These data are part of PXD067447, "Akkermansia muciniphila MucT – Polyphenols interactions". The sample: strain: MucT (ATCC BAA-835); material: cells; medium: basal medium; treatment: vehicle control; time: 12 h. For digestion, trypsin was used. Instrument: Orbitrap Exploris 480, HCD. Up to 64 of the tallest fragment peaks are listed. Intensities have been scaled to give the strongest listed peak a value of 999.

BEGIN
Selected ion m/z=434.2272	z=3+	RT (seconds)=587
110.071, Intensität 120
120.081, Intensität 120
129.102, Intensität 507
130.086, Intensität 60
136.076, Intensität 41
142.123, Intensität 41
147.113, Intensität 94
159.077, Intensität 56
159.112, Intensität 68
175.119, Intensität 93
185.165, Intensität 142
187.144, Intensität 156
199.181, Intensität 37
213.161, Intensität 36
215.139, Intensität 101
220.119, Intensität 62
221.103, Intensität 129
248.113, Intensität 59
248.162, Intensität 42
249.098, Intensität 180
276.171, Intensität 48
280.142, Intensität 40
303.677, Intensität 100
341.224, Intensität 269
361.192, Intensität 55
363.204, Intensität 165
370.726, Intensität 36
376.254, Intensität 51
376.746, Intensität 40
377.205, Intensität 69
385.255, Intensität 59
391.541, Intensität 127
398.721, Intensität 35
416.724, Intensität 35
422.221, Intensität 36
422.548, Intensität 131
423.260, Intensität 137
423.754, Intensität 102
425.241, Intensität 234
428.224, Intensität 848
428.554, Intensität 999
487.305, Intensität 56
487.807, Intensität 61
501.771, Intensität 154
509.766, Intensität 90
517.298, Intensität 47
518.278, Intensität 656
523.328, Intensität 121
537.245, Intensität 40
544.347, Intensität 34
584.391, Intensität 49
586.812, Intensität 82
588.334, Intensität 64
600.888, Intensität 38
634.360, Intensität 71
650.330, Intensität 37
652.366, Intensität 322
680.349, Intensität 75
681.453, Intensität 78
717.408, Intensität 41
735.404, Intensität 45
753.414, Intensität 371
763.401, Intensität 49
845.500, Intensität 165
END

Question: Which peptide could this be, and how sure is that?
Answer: QHWKDRFQR
Probability: 0.99
Other possibilities: nothing close

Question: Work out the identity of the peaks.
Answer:
imm H 110.071
imm F 120.081
y1 175.119
b2-H2O 248.113
b2-NH3 249.098
y4(2+) 303.677
y5(2+) 361.192
y8(3+) 391.541
y6-NH3(2+) 416.724
y6(2+) 425.241
precursor-H2O(3+) 428.224
precursor-NH3(3+) 428.554
y7-NH3(2+) 509.766
y7(2+) 518.278
y8(2+) 586.812
y4-H2O 588.334